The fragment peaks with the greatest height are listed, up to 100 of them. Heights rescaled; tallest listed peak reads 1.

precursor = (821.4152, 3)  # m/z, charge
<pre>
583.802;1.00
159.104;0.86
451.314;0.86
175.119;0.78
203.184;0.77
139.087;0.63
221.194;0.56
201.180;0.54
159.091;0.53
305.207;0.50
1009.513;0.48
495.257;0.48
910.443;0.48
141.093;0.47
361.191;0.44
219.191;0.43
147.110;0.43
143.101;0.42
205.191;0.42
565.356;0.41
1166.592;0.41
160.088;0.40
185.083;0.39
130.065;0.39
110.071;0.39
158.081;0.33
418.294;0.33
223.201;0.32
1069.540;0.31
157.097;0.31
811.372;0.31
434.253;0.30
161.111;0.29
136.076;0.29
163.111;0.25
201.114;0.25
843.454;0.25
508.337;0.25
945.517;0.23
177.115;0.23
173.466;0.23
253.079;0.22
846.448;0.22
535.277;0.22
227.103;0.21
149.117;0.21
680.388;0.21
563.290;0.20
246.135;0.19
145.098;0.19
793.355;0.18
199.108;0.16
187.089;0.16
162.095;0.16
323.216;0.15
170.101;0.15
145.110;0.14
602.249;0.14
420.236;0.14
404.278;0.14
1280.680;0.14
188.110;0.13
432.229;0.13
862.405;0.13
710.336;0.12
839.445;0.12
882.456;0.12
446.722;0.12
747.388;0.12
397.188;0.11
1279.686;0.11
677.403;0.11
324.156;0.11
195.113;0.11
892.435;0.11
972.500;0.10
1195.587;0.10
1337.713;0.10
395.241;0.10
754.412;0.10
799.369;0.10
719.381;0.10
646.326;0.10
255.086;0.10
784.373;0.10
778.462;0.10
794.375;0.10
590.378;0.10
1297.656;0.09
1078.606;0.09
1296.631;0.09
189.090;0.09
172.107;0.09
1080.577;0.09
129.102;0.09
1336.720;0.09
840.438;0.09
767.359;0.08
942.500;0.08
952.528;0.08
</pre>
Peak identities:
451.31  y(1)+ +K(+304.21)
508.34  y(2)+ +G
565.36  y(3)+ +G
680.39  y(4)+ +D
843.45  y(5)+ +Y
972.50  y(6)+ +E
1069.54  y(7)+ +P
535.28  y(7)++
1166.59  y(8)+ +P
583.80  y(8)++
434.25  b(1)+ +(+304.21)-E
563.29  b(2)+ +E
710.34  b(3)+ +M(+15.99)
811.37  b(4)+ +T
910.44  b(5)+ +V
1009.51  b(6)+ +V
1195.59  b(7)+ +W
1296.63  b(8)+ +T
646.33  b(3)-CH4SO+
793.36  b(4)-H2O+
846.45  b(5)-CH4SO+
892.44  b(5)-H2O+
945.52  b(6)-CH4SO+
324.16  internal-PPE
136.08  Y immonium
159.09  W immonium
Peptide: (+304.21)-EEM(+15.99)TVVWTPPEYDGGK(+304.21)
Probability: 99%
PTMs: an iTRAQ 8-plex tag on the N-terminus, oxidation on M3 and an iTRAQ 8-plex tag on K16 | Precursor error: -2.4 ppm | Bond coverage: 15 of 15 | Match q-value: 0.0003 | Measured neutral mass: 2461.224 Da

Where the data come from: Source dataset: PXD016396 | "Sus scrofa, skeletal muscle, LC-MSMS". This sample is of Sus scrofa domesticus origin. Conditions of this sample: run type: fraction series; strain: Duroc x Landrace x Large White crossbred; material: longissimus dorsi skeletal muscle; multiplexed diets: control (1.31% lysine), lysine deficiency (0.83% lysine), lysine rescue, pooled reference; fraction: 8. The proteins underwent trypsin digestion. How were the spectra acquired? On Orbitrap Fusion, using HCD.